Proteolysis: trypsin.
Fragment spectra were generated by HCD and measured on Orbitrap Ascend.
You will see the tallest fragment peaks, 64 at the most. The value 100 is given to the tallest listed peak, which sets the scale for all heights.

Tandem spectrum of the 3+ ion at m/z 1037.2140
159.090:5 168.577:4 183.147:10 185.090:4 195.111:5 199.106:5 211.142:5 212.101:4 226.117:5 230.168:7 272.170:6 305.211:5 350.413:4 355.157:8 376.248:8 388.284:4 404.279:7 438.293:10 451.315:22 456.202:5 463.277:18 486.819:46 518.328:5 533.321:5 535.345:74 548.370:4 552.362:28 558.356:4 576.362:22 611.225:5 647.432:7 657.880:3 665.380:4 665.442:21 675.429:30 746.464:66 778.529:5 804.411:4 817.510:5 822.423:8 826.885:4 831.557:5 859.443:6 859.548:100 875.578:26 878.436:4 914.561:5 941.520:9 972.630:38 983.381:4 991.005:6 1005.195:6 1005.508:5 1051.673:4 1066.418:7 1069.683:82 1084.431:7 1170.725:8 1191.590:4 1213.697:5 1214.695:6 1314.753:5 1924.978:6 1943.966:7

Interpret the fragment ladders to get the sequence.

At charge 3+, a precursor m/z of 1037.2140 gives a neutral mass of 3108.620 Da.

y series, C-terminal end first, starting from the mass of water plus a proton (19.018):
y1 451.315: +432.297 = K(+304.21)
y2 552.362: +101.047 = T
y3 665.442: +113.080 = L/I
y4 778.529: +113.087 = L/I
y5 875.578: +97.049 = P
y6 972.630: +97.052 = P
y7 1069.683: +97.053 = P
y8 1170.725: +101.042 = T
What remains between the final y ion and the whole peptide (MH+)? 1938.90 = an open gap

The b ions, taken from the N-terminus, build up from a proton (1.007):
b1 376.248: +375.241 = A with the terminal +304.21
b2 463.277: +87.029 = S
b3 576.362: +113.085 = L/I
b4 675.429: +99.067 = V
b5 746.464: +71.035 = A
b6 859.548: +113.084 = L/I
b? 1213.697: +354.149 = an open gap
b? 1314.753: +101.056 = T

Joining the ladders at b 1314.753 and y 1170.725: 625.16 = an open gap

Combined: (+304.21)-ASLVAL<gap 354.149>T<gap 625.16>TPPPLLTK(+304.21). These steps give only the mass of each gap. L is written for L/I.

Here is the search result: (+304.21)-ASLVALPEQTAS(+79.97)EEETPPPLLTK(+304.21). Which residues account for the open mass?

354.149 Da is PEQ, whose residues add up to 354.154.
625.16 Da is AS(+79.97)EEE, whose residues add up to 625.163.
The whole peptide comes to 3108.649 Da, against 3108.620 measured.

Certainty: 0.95
Alternative assignments: (+304.21)-ASLVALPEQTASEEET(+79.97)PPPLLTK(+304.21) 0.05
What each peak is (top candidate): 183.147: internal LP-28, 195.111: internal PP, 199.106: internal TP, 211.142: internal LP, 305.211: tag ion, 355.157: internal PEQ, 376.248: b1, 438.293: y5^2, 451.315: y1, 456.202: internal PEQT, 463.277: b2, 486.819: y6^2, 518.328: internal PPPLL, 535.345: y7^2, 548.370: a3, 552.362: y2, 558.356: b3-18, 576.362: b3, 647.432: y3-18, 665.442: y3, 675.429: b4, 746.464: b5, 778.529: y4, 831.557: a6, 859.548: b6, 875.578: y5, 972.630: y6, 1051.673: y7-18, 1069.683: y7, 1170.725: y8, 1213.697: b9, 1214.695: b9 isotope, 1314.753: b10